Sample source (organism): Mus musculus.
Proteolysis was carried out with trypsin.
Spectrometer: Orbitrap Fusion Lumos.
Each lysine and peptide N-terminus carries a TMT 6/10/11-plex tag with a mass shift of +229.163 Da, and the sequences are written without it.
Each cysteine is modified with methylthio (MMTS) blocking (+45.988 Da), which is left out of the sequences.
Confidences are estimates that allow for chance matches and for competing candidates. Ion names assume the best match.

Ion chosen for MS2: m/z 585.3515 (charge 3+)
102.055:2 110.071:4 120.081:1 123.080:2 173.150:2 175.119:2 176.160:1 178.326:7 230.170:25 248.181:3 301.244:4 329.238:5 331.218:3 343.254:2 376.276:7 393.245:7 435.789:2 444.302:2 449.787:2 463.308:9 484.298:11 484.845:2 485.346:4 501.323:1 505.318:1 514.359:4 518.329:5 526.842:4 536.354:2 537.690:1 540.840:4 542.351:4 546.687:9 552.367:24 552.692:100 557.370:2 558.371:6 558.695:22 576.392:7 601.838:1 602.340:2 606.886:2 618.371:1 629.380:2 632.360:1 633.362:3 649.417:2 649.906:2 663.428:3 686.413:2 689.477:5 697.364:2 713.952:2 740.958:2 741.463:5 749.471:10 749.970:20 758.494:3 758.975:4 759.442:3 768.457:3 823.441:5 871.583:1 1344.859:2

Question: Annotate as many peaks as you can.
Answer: cleaved tag 230.170; b1 331.218; y1 376.276; b5++ 393.245; b2 444.302; b6++ 449.787; y2 463.308; b7-H3PO4++ 484.298; b3 501.323; b8-H3PO4++ 540.840; precursor-H3PO4+++ 552.692; y3 576.392; y9-H3PO4++ 606.886; b4 629.380; y10-H3PO4++ 663.428; y4 689.477; y5-H3PO4 758.494; b5-NH3 768.457; y6-H3PO4 871.583

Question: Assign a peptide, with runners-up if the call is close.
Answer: TLGQRLS[+79.9663]LLSK
How sure: 99%

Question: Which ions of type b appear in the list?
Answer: b1, b2, b3, b4, b5 and b6.